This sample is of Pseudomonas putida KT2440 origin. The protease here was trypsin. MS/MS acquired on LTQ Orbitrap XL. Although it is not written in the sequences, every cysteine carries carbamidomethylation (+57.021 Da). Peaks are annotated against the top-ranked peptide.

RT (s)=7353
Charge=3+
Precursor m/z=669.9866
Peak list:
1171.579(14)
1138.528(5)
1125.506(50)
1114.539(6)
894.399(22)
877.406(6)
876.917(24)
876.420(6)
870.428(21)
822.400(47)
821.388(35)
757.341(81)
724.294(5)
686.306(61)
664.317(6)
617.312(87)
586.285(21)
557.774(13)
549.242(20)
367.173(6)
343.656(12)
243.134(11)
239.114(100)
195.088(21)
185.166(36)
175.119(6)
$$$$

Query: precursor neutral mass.
From (m/z − 1.00728) × 3 we get 2006.938 Da.

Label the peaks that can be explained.
ion	m/z
y1	175.119
y4	549.242
y5	686.306
y5(2+)	343.656
y6	757.341
y7	870.428
y9	1114.539
y9(2+)	557.774
y10	1171.579
y10(2+)	586.285
y14(2+)	821.388
b2	239.114
b3	367.173
b6	724.294
b8	894.399
b10	1138.528
y15-H2O(2+)	876.420
y15-NH3(2+)	876.917
b11-H2O(2+)	617.312
p-NH3(3+)	664.317

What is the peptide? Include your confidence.
THQNQDLGPFIAHEMNR
Match confidence: 0.99

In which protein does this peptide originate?
NADH-quinone oxidoreductase subunit G (nuoG, Q88FH2), residues 134 to 150.

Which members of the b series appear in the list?
b2, b3, b6, b8 and b10.